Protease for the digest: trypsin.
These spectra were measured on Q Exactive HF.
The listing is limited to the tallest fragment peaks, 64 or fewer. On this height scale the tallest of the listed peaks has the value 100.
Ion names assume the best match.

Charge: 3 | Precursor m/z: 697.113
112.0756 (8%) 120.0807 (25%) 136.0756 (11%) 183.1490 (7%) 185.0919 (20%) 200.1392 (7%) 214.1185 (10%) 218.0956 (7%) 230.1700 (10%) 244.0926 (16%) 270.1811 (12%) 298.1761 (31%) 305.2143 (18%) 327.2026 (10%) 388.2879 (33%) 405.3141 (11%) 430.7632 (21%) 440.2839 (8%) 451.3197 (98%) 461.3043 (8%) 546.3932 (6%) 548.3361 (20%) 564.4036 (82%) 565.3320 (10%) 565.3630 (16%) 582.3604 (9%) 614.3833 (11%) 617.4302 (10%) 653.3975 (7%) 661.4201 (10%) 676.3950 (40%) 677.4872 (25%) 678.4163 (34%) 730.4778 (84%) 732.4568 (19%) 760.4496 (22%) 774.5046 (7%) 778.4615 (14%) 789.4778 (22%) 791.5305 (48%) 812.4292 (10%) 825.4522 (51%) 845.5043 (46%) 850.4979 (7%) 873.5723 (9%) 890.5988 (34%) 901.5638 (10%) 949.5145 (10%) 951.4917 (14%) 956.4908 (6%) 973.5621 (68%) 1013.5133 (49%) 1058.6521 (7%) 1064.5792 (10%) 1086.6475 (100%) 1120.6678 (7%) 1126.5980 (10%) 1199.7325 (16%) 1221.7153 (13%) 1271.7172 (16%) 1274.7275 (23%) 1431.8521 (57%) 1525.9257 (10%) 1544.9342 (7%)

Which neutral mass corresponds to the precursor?
The expression (m/z − 1.00728) × 3 evaluates to 2088.317 Da.

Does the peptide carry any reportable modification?
Yes (acetylation on the N-terminus, a TMTpro tag on K4 and a TMTpro tag on K13).

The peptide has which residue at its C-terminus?
It is lysine (K).

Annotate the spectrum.
b2 185.0919; VN internal 214.1185; DQ internal 244.0926; a3 270.1811; b3 298.1761; intact tag 305.2143; IVN internal 327.2026; LIVN internal 440.2839; y1 451.3197; y2-H2O 546.3932; K(tmtpro)D internal 548.3361; y2 564.4036; ALK(tmtpro) internal 617.4302; LK(tmtpro)D internal 661.4201; K(tmtpro)DQ internal 676.3950; y3 677.4872; b4 730.4778; ALK(tmtpro)D internal 732.4568; y4-NH3 774.5046; LK(tmtpro)DQ internal 789.4778; y4 791.5305; b5 845.5043; y5-NH3 873.5723; y5 890.5988; b6 973.5621; a7 1058.6521; b7 1086.6475; b8 1199.7325; b11 1525.9257

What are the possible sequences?
1. (ac)-AALK(tmtpro)DQLIVNLLK(tmtpro)	99%

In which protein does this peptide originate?
L-lactate dehydrogenase A chain (Ldha, P04642), residues 2 to 14; number of other genes with the same peptide: 1.

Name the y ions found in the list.
y1, y2, y3, y4 and y5.

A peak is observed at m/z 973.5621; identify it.
What appears at m/z 973.5621 is b6, namely the first 6 residues (AALKDQ), charge 1+.

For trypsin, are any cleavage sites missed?
It contains 1, located after K4.